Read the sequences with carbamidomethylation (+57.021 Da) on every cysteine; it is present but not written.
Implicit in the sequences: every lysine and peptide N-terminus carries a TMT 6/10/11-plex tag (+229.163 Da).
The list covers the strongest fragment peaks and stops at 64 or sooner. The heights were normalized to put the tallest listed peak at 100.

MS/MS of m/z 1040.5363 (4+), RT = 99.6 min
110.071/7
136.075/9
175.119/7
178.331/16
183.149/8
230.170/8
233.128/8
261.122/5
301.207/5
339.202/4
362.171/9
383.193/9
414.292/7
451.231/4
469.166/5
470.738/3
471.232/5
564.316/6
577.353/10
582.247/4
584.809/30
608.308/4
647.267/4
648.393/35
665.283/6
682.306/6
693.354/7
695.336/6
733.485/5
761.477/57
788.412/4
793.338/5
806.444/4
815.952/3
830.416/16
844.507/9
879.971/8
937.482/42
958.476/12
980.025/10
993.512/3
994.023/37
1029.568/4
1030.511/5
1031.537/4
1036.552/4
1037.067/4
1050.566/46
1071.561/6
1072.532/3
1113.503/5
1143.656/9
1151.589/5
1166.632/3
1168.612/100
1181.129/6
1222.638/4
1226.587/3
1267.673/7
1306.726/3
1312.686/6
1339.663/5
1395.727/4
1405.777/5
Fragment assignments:
* 175.12 = y1 +R
* 451.23 = y3 +FE
* 564.32 = y4 +L
* 693.35 = y5 +E
* 830.42 = y6 +H
* 958.48 = y7 +Q
* 1071.56 = y8 +I
* 1168.61 = y9 +P
* 584.81 = y9^2
* 1267.67 = y10 +V
* 1395.73 = y11 +Q
* 1030.51 = y17^2
* 301.21 = b1 +A
* 414.29 = b2 +L
* 577.35 = b3 +Y
* 648.39 = b4 +A
* 761.48 = b5 +I
* 1143.66 = b9
* 1306.73 = b10 +Y
* 879.97 = b14^2
* 937.48 = b15^2 +D
* 994.02 = b16^2 +I
* 1050.57 = b17^2 +L
* 470.74 = y7-H2O^2
* 471.23 = y7-NH3^2
* 1151.59 = y9-NH3
* 806.44 = b13-H2O^2
* 733.49 = a5
* 233.13 = int(PY-CO)
* 261.12 = int(PY)
* 339.20 = int(PIQ)
* 362.17 = int(PYT)
* 383.19 = int(PGLD)
* 469.17 = int(SHED)
* 665.28 = int(PYTSTD)
* 110.07 = imm. H
* 136.08 = imm. Y
* 230.17 = whole tag
Matches:
  ALYAIPGLDYVSHEDILPYTSTDQVPIQHELFER (very strong)
Elemental formula: C188[13C]4H289N44[15N]O58
Bond coverage: 21 of 33
Source protein: Polymerase delta-interacting protein 2 (POLDIP2, Q9Y2S7)
Observed mass: 4158.116 Da

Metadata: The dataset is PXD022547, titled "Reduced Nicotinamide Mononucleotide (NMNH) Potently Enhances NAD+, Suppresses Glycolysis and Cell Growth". The sample under study is from Homo sapiens. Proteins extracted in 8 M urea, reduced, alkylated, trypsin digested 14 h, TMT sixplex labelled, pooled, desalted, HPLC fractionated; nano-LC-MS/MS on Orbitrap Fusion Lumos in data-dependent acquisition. Experimental condition: material: cultured cells. The digesting enzyme was trypsin. Acquisition details: instrument Orbitrap Fusion Lumos, fragmentation HCD.